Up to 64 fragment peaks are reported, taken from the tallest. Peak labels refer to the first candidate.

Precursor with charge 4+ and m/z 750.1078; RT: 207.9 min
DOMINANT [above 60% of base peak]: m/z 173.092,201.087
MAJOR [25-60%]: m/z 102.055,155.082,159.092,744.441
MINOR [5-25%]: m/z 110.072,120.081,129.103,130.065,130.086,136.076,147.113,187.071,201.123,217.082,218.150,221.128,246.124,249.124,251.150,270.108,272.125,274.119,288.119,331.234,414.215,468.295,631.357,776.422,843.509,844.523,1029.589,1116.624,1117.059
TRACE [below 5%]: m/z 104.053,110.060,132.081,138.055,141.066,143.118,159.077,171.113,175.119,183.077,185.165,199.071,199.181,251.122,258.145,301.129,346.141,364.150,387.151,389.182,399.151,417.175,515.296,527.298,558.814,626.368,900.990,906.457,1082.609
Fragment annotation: y(1) at 147.113, y(2) at 218.150, y(3) at 331.234, y(4) at 468.295, y(5) at 631.357, y(6) at 744.441, y(7) at 843.509, y(8) at 1029.589, y(8)^2 at 515.296, y(9) at 1116.624, y(9)^2 at 558.814, b(2) at 201.087, b(3) at 272.125, b(4) at 387.151, y(1)-H2O at 129.103, y(1)-NH3 at 130.086, y(2)-NH3 at 201.123, b(2)-H2O at 183.077, a(2) at 173.092, int AS-H2O at 141.066, int GL-CO at 143.118, int AS at 159.077, int GL at 171.113, int AD at 187.071, int DT-H2O at 199.071, int DT at 217.082, int TF-CO at 221.128, int SW-CO at 246.124, int TF at 249.124, int HL at 251.150, int SGL at 258.145, int ADT-H2O at 270.108, int SW at 274.119, int ADT at 288.119, int YH at 301.129, int DTF-H2O at 346.141, int DTF at 364.150, int LYH at 414.215, int LYHL at 527.298, imm E at 102.055, imm M at 104.053, imm H at 110.072, imm F at 120.081, imm Y at 136.076, imm W at 159.092
Sequence: AEADTFMFEGHDTTASGLSWVLYHLAK (highly likely, 90%)
Formula: C136H197N33O42S | Calculated monoisotopic mass: 2996.4015 Da | Matched intensity: 84% | Bond coverage: 12 of 26 | Observed mass: 2996.402 Da

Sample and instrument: The specimen is from Homo sapiens. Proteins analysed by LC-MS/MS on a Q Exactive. Recorded for this sample: method: Q Exactive, LC-MS/MS. Protein cleavage by trypsin. MS/MS fragmentation: HCD.